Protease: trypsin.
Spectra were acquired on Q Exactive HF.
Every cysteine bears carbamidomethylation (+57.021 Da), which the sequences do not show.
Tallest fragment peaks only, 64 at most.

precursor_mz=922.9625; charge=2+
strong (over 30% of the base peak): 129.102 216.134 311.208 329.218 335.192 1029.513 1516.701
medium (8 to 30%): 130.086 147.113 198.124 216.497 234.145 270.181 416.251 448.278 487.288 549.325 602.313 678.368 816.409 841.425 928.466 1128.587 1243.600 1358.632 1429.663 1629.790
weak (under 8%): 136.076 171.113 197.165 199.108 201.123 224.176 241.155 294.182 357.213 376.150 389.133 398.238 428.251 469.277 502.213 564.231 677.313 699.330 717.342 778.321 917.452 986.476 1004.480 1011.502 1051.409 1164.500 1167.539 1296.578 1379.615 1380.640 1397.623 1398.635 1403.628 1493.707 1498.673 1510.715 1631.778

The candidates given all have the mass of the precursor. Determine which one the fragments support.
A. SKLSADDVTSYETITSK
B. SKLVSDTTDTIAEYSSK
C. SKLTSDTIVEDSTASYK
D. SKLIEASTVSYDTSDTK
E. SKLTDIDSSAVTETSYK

Selected: A, SKLSADDVTSYETITSK. Tally of matched b and y ions: 29 for A, 6 for B, 5 for C, 6 for D and 5 for E.

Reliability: 0.99
Assignments:
147.113 → y1
234.145 → y2
335.192 → y3
448.278 → y4
549.325 → y5
678.368 → y6
841.425 → y7
928.466 → y8
1029.513 → y9
1128.587 → y10
1243.600 → y11
1358.632 → y12
1429.663 → y13
1516.701 → y14
1629.790 → y15
216.134 → b2
329.218 → b3
416.251 → b4
487.288 → b5
602.313 → b6
717.342 → b7
816.409 → b8
917.452 → b9
1004.480 → b10
1167.539 → b11
1296.578 → b12
1397.623 → b13
699.330 → b13++
1510.715 → b14
129.102 → y1-H2O
130.086 → y1-NH3
1011.502 → y9-H2O
1498.673 → y14-H2O
198.124 → b2-H2O
199.108 → b2-NH3
311.208 → b3-H2O
398.238 → b4-H2O
469.277 → b5-H2O
986.476 → b10-H2O
1379.615 → b13-H2O
1380.640 → b13-NH3
1493.707 → b14-NH3
201.123 → internal-LS
389.133 → internal-SADD
136.076 → imm(Y)
1398.635 → b13 M+1